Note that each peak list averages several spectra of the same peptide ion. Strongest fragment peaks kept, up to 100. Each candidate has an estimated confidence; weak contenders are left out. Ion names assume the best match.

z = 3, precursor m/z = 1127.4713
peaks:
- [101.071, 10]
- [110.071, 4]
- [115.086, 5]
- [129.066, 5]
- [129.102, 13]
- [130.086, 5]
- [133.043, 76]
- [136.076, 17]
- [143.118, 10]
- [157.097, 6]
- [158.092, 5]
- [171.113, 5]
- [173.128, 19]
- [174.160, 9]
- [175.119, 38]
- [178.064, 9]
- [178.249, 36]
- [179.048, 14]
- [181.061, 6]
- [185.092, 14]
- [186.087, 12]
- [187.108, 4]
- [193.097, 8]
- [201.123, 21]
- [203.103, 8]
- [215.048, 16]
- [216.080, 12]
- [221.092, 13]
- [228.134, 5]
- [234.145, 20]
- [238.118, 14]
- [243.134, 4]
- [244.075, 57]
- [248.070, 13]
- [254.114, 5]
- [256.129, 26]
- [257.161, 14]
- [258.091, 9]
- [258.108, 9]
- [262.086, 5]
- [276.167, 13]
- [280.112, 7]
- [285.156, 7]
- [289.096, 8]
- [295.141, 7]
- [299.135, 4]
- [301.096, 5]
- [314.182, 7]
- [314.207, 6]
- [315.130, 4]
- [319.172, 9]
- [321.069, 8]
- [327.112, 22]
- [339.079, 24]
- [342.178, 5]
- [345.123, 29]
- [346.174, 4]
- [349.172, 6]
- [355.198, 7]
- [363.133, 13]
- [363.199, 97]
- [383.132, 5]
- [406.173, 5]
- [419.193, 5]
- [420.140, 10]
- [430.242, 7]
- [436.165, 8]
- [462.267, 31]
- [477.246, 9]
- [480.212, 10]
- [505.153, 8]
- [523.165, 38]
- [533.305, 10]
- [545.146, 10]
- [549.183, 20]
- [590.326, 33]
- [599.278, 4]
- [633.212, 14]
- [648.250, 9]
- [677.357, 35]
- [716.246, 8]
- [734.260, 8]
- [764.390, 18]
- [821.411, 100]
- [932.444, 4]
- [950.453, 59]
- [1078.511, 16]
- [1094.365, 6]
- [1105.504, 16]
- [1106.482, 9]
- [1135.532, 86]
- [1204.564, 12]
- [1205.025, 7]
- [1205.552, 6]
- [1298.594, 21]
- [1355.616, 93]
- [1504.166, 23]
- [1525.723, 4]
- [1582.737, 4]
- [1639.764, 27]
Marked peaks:
175.119,y1
276.167,y2
363.199,y3
462.267,y4
533.305,y5
590.326,y6
677.357,y7
764.390,y8
821.411,y9
950.453,y10
1078.511,y11
1135.532,y12
1298.594,y13
1355.616,y14
1525.723,y16
1582.737,y17
1639.764,y18
633.212,b5
158.092,y1-NH3
346.174,y3-NH3
932.444,y10-H2O
295.141,b3-H2O
101.071,a1
285.156,a3
129.066,int. GA
143.118,int. GI-CO
157.097,int. PS-CO
171.113,int. GI
185.092,int. PS
186.087,int. GQ
187.108,int. VS
193.097,int. GY-CO
221.092,int. GY
228.134,int. GIG
248.070,int. SC(+57.02)
258.108,int. QE
289.096,int. C(+57.02)Q
315.130,int. GQE
321.069,int. C(+57.02)C(+57.02)
327.112,int. PSC(+57.02)-H2O
345.123,int. PSC(+57.02)
406.173,int. GYGQ
505.153,int. PSC(+57.02)C(+57.02)
734.260,int. PSC(+57.02)C(+57.02)QT
133.043,immonium C(cam)
136.076,immonium Y
Peptide: QPSC(+57.02)C(+57.02)QTSSC(+57.02)GTGC(+57.02)GIGGGIGYGQEGSSGAVSTR
Match confidence: 0.98
Alternative assignments: none found
Modified residues: carbamidomethylation on C4, carbamidomethylation on C5, carbamidomethylation on C10 and carbamidomethylation on C14
Explained intensity: 61%
Bond coverage: 18 of 33
Source protein: Keratin-associated protein 1-3 (KRTAP1-3, Q8IUG1)
Position in protein: 72-105
Stretches of unproven order: Q1-C5, Q6-I16, G19-I20

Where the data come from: The sample under study is from Homo sapiens. Peptides were fragmented with HCD.